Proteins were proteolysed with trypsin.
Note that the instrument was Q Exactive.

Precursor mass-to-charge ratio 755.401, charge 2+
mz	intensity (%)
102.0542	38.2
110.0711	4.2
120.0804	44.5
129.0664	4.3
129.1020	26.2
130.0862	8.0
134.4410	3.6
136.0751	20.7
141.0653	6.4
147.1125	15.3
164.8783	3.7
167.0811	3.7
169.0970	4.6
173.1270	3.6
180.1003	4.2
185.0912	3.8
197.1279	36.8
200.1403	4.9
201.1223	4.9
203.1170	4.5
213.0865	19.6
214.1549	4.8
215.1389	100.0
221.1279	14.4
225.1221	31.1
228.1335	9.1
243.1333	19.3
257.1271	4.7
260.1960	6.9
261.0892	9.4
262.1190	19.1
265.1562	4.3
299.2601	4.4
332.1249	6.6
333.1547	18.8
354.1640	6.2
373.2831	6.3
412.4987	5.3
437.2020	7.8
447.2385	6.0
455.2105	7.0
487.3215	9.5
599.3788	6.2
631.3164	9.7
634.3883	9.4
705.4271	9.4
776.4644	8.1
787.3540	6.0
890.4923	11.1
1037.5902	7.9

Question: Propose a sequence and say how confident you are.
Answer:
1. ELETFNAAFNLIK - very strong, 99%

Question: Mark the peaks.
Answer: 215.1389 (a2), 120.0804 (imm(F)), 102.0542 (a1), 225.1221 (b2-H2O), 129.1020 (y1-H2O), 243.1333 (b2), 262.1190 (FN internal), 333.1547 (FNA internal), 147.1125 (y1), 487.3215 (y4), 634.3883 (y5), 705.4271 (y6), 228.1335 (NL internal), 776.4644 (y7), 130.0862 (y1-NH3), 455.2105 (b4-H2O), 260.1960 (y2), 373.2831 (y3), 354.1640 (b3-H2O), 787.3540 (b7-H2O), 200.1403 (NL-CO internal)

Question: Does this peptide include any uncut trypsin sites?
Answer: Zero.

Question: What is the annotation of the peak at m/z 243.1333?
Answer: The identity of the m/z 243.1333 peak is b2: the first 2 residues (EL), charge 1+.

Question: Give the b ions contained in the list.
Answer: b2.

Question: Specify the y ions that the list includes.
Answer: y1, y2, y3, y4, y5, y6 and y7.